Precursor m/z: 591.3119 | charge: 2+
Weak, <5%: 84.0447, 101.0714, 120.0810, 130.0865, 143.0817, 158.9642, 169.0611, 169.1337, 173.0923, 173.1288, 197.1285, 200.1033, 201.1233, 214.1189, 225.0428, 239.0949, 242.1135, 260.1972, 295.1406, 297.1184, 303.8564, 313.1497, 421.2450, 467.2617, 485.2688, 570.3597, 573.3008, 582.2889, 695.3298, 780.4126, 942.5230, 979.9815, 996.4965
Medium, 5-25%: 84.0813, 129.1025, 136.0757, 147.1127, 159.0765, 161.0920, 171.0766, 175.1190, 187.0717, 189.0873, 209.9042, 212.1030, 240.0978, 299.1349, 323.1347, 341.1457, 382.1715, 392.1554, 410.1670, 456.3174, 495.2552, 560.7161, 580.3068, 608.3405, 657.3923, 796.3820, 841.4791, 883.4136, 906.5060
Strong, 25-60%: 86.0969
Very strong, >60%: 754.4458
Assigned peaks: imm(K-17) = 84.0813 | imm(L/I) = 86.0969 | y1-18 = 129.1025 | y1-17 = 130.0865 | y1 = 147.1127 | internal TS-28 = 161.0920 | b2 = 169.0611 | internal PV-28 = 169.1337 | internal TS-18 = 171.0766 | internal AT = 173.0923 | internal TS = 189.0873 | internal PV = 197.1285 | a3 = 212.1030 | b3 = 240.0978 | y2 = 260.1972 | internal PSN = 299.1349 | a4 = 313.1497 | b4-18 = 323.1347 | b4 = 341.1457 | b5-18 = 410.1670 | y8^2+ = 421.2450 | y4 = 456.3174 | internal PSNPV = 495.2552 | y5 = 570.3597 | internal PSNPVL = 608.3405 | y6 = 657.3923 | y7 = 754.4458 | y8 = 841.4791 | y9 = 942.5230
Possible identities:
1. AD(-h2o)ATSPSNPVLK | 70%
2. ADAT(-h2o)SPSNPVLK | 10%
3. anything else | 20%

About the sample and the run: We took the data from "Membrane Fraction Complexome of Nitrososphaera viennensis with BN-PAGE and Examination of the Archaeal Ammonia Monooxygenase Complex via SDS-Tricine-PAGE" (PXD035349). The sample derives from Nitrososphaera viennensis EN76. Conditions of this sample: strain: EN76; material: membrane fraction; medium: freshwater medium with ammonium chloride and pyruvate; setting: continuous bioreactor culture; extract: n-dodecyl-beta-D-maltoside solubilised membrane proteins, gel bands. Enzymatic digestion was performed using trypsin. Acquisition instrument: Q Exactive HF. Where isotope peaks gave a fragment's charge, it was converted to its singly charged m/z.